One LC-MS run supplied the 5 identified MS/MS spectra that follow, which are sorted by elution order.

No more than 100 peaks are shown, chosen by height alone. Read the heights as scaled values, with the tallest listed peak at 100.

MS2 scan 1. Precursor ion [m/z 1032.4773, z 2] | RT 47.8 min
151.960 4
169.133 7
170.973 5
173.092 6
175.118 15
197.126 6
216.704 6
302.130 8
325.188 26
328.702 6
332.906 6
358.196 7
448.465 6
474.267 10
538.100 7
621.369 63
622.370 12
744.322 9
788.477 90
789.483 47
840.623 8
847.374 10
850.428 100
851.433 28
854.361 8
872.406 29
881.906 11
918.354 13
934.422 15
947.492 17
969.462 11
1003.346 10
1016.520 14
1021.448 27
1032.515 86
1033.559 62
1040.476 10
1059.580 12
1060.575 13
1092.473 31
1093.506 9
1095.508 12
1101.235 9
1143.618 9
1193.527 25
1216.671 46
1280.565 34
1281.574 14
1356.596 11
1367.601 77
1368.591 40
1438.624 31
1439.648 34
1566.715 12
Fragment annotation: 1367.601: y14 | 1280.565: y13 | 1438.624: y15 | 1092.473: y11 | 1021.448: y10 | 325.188: internal PVQ | 1193.527: y12 | 175.118: y1 | 934.422: y9 | 1281.574: y13 13C | 1566.715: y16 | 881.906: y18^2 | 847.374: y8 | 474.267: y4 | 302.130: b3 | 173.092: b2
Likeliest peptide: TAEPVQASSTASSGNSDDAIR
P(correct): 0.99
Alternatives: nothing close
Modifications: none; Backbone bonds with an ion: 13 of 20; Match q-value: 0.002; Measured neutral mass: 2062.940 Da

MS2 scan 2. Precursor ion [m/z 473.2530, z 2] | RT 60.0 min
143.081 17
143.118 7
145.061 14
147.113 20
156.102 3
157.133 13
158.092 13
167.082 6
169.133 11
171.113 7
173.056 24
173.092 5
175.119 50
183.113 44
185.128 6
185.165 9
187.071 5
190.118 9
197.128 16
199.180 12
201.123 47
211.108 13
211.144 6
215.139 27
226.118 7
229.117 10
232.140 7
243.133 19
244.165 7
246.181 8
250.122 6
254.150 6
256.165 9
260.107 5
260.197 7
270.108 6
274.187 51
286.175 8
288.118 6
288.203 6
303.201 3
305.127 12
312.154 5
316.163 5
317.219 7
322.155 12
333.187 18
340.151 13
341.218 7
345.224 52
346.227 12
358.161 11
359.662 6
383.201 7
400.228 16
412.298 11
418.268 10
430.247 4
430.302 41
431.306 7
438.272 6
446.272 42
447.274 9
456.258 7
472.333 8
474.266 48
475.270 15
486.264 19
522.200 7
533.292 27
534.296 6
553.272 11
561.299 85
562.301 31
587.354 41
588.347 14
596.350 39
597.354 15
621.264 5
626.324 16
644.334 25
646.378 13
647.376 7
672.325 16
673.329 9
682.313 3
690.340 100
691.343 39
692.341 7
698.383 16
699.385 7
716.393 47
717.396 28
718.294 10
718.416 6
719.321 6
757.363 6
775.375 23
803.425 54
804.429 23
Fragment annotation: 690.340: y6 | 561.299: y5 | 803.425: y7 | 175.119: y1 | 446.272: y4 | 691.343: y6 13C | 562.301: y5 13C | 804.429: y7 13C | 333.187: y3 | 143.081: b2 | 672.325: y6-H2O | 158.092: y1-NH3 | 340.151: internal LED-H2O | 358.161: internal LED | 256.165: b3 | 447.274: y4 13C | 673.329: y6-H2O 13C | 692.341: y6 13C2 | 232.140: y2 | 316.163: y3-NH3
Likeliest peptide: AALEDLTGR
P(correct): 0.99
Alternatives: nothing close
Modifications: none; Backbone bonds with an ion: 7 of 8; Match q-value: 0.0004; Protein match: Kinectin 1 (Ktn1, A0A8I6A4W2); Taxon: Rattus norvegicus; Measured neutral mass: 944.491 Da

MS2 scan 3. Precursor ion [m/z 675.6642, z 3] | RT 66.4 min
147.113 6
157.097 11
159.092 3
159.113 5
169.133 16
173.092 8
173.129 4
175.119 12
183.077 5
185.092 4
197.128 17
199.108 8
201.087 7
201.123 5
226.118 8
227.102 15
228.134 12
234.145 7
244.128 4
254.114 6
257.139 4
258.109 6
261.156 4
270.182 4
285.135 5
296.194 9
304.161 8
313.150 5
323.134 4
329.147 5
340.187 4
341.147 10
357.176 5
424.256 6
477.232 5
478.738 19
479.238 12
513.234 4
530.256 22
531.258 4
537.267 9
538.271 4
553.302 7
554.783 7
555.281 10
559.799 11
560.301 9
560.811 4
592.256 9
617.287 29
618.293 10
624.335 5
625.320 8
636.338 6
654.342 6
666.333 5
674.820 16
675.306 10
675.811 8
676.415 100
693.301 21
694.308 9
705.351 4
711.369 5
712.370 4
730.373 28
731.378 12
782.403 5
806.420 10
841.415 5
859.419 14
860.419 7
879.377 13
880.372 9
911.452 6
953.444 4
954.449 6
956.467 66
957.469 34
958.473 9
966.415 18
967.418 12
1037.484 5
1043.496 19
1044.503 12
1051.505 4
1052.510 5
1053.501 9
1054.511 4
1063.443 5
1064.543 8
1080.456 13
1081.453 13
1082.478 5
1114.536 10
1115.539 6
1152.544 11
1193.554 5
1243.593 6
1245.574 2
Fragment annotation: 956.467: y8 | 957.469: y8 13C | 617.287: y5 | 730.373: y6 | 530.256: y4 | 1043.496: y9 | 478.738: y8^2 | 197.128: internal PV | 169.133: internal PV-CO | 227.102: internal PE | 859.419: y7 | 228.134: internal VQ | 1044.503: y9 13C | 479.238: y8^2 13C | 731.378: y6 13C | 175.119: y1 | 157.097: internal SP-CO | 1114.536: y10 | 555.281: b6 | 341.147: b4-H2O | 618.293: y5 13C | 537.267: b6-H2O | 296.194: internal PVV | 958.473: y8 13C2 | 304.161: y2 | 199.108: internal PE-CO | 173.092: a2 | 201.087: b2 | 860.419: y7 13C | 911.452: b9 | 654.342: b7 | 424.256: internal PVVQ | 636.338: b7-H2O | 254.114: b3-H2O | 1115.539: y10 13C | 258.109: internal QE | 183.077: b2-H2O | 624.335: internal PVVQEA | 201.123: internal LS | 357.176: y6-NH3^2 | 782.403: b8 | 329.147: internal QEA | 531.258: y4 13C | 538.271: b6-H2O 13C | 185.092: internal SP | 513.234: y4-NH3 | 1051.505: b11-H2O | 340.187: internal PEL | 173.129: internal LS-CO | 244.128: a3
Likeliest peptide: EAASPVVQEASPELSPEER
P(correct): 0.99
Alternatives: nothing close
Modifications: none; Backbone bonds with an ion: 13 of 18; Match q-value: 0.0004; Protein match: Cholesin (Chlsn, Q5I0E3); Taxon: Rattus norvegicus; Measured neutral mass: 2023.971 Da

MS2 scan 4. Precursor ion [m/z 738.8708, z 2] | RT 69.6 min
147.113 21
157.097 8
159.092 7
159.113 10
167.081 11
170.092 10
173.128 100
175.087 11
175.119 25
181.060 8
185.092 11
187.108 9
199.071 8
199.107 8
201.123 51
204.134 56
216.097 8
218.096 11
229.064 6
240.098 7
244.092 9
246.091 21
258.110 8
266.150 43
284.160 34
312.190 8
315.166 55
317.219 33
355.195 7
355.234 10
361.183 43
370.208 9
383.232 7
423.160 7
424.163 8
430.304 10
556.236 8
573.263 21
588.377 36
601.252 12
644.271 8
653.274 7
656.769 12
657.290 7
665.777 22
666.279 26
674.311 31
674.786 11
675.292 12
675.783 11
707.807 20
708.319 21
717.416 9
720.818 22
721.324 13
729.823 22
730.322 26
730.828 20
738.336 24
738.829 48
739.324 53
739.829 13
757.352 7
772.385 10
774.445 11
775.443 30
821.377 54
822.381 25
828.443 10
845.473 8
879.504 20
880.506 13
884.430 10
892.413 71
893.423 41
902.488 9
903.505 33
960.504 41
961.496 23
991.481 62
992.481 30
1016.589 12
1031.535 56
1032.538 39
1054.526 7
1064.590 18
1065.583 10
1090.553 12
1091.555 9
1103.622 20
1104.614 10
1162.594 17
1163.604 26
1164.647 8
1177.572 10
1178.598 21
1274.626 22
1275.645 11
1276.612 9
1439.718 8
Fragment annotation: 173.128: a2 | 204.134: y2 | 1031.535: y10 | 315.166: b3 | 201.123: b2 | 960.504: y9 | 1032.538: y10 13C | 588.377: y6 | 317.219: y3 | 147.113: y1 | 1162.594: y11 | 430.304: y4 | 828.443: y8-NH3 | 187.108: y2-NH3 | 717.416: y7 | 1276.612: y12 | 845.473: y8
Likeliest peptide: SLNMADQEGTLIGK
P(correct): 0.99
Alternatives: nothing close
Modifications: none; Backbone bonds with an ion: 11 of 13; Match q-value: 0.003; Protein match: Splicing factor, arginine/serine-rich 14 (Predicted) (Sugp2, A6KA71); Taxon: Rattus norvegicus; Measured neutral mass: 1475.727 Da

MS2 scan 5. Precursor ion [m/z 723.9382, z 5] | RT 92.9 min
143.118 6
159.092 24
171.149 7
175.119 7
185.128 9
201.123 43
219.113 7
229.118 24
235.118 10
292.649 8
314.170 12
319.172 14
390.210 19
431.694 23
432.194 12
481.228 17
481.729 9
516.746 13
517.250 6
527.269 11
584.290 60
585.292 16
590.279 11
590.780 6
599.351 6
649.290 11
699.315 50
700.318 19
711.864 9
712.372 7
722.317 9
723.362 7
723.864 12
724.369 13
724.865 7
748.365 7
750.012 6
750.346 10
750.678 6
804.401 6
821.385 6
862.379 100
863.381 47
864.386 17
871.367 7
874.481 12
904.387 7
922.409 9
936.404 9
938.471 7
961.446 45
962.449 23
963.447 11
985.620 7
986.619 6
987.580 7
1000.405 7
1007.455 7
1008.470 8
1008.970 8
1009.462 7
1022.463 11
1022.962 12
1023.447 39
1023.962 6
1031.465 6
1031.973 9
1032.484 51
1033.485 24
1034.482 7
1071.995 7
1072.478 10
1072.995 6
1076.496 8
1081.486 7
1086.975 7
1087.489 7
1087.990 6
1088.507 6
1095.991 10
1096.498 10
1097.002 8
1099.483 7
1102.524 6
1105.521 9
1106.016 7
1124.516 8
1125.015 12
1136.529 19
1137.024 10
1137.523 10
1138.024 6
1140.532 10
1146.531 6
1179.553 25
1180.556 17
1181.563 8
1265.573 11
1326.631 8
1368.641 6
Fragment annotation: 862.379: y8 | 584.290: y6 | 1032.484: y10 | 699.315: y7 | 863.381: y8 13C | 961.446: y9 | 201.123: a2 | 1179.553: y11 | 229.118: b2 | 1033.485: y10 13C | 159.092: imm(W) | 962.449: y9 13C | 431.694: y8^2 | 1136.529: b21-H2O^2 | 390.210: y4 | 700.318: y7 13C | 864.386: y8 13C2 | 481.228: y9^2 | 1180.556: y11 13C | 585.292: y6 13C | 319.172: y3 | 516.746: y10^2 | 1125.015: y20^2 13C | 432.194: y8^2 13C | 590.279: y11^2 | 649.290: internal PHGLED | 963.447: y9 13C2 | 527.269: y5 | 1137.024: b21-H2O^2 13C | 1137.523: b21-H2O^2 13C2 | 235.118: internal PH | 750.346: y20^3 13C | 481.729: y9^2 13C | 936.404: b9-CH4SO | 922.409: y16^2 | 1124.516: y20^2 | 1326.631: y12 | 292.649: y6^2 | 1181.563: y11 13C2 | 219.113: internal FA | 1000.405: b9 | 175.119: y1 | 1034.482: y10 13C2 | 1007.455: y18^2 | 590.780: y11^2 13C | 750.012: y20^3 | 750.678: y20^3 13C2 | 821.385: b16-H2O^2 | 1368.641: b13 | 1138.024: b21-H2O^2 13C3 | 517.250: y10^2 13C
Likeliest peptide: VEM(ox)EDAHTAVVGIPHGLEDWSFFAVYDGHAGSR
P(correct): 0.98
Alternatives: nothing close
Modifications: oxidation on M3; Backbone bonds with an ion: 16 of 32; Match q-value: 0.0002; Protein match: Protein phosphatase 1B (Ppm1b, P35815); Taxon: Rattus norvegicus; Measured neutral mass: 3614.655 Da

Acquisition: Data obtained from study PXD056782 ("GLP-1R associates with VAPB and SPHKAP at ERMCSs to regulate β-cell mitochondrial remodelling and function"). Sample: Rattus norvegicus. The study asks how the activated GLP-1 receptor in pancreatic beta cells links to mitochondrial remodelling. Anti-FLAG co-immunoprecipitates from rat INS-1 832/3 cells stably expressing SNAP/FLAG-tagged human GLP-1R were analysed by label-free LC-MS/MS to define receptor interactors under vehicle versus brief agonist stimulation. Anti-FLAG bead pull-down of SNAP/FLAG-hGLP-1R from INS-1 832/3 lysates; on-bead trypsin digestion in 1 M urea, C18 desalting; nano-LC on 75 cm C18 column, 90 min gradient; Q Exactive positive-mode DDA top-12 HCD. The sample: material: beta cell line (insulinoma cells); extract: anti-FLAG co-immunoprecipitate, on-bead tryptic digest. Proteins were subjected to digestion with trypsin. How were the spectra acquired? On Q Exactive, using HCD.